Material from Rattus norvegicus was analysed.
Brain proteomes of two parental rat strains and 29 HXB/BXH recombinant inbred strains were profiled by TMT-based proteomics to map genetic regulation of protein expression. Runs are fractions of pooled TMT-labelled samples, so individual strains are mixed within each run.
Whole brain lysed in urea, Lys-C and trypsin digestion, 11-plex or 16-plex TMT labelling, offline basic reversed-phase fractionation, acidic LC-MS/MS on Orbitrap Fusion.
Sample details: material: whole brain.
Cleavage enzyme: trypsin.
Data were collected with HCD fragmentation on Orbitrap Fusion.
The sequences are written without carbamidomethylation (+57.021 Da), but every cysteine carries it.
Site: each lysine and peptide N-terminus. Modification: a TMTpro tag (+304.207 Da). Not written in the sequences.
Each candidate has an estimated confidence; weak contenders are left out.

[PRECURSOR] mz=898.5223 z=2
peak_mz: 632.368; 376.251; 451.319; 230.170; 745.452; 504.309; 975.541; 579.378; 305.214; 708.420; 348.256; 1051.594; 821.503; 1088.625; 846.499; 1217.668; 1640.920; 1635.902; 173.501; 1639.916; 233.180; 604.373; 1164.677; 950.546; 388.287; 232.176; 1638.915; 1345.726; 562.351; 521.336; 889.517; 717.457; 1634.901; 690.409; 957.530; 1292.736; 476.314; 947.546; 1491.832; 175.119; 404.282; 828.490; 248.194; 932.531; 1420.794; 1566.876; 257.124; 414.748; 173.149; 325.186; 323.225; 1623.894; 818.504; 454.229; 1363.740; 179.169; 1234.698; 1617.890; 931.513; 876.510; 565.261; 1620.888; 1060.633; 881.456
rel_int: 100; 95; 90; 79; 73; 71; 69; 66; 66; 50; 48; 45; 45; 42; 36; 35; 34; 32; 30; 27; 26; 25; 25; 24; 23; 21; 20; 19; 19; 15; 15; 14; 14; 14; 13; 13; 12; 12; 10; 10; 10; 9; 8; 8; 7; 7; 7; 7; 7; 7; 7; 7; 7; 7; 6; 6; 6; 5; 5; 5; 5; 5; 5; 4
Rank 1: AQQLTELEQK
Probability: 99%
Alternative assignments: n/a
Modifications: only the fixed ones
Theoretical neutral mass: 1795.0337 Da
Explained intensity: 72%
Protein's organism: Rattus norvegicus
Observed mass: 1795.030 Da
Residues whose order the peaks leave open: none
Fragment assignments:
m/z 451.319: y1
m/z 579.378: y2
m/z 708.420: y3
m/z 821.503: y4
m/z 950.546: y5
m/z 1051.594: y6
m/z 1164.677: y7
m/z 1292.736: y8
m/z 1420.794: y9
m/z 376.251: b1
m/z 504.309: b2
m/z 632.368: b3
m/z 745.452: b4
m/z 846.499: b5
m/z 975.541: b6
m/z 1088.625: b7
m/z 1217.668: b8
m/z 1345.726: b9
m/z 562.351: y2-NH3
m/z 690.409: y3-H2O
m/z 932.531: y5-H2O
m/z 828.490: b5-H2O
m/z 957.530: b6-H2O
m/z 348.256: a1
m/z 476.314: a2
m/z 604.373: a3
m/z 717.457: a4
m/z 818.504: a5
m/z 947.546: a6
m/z 1060.633: a7
m/z 889.517: prec-H2O^2+
m/z 257.124: int QQ
m/z 305.214: intact tag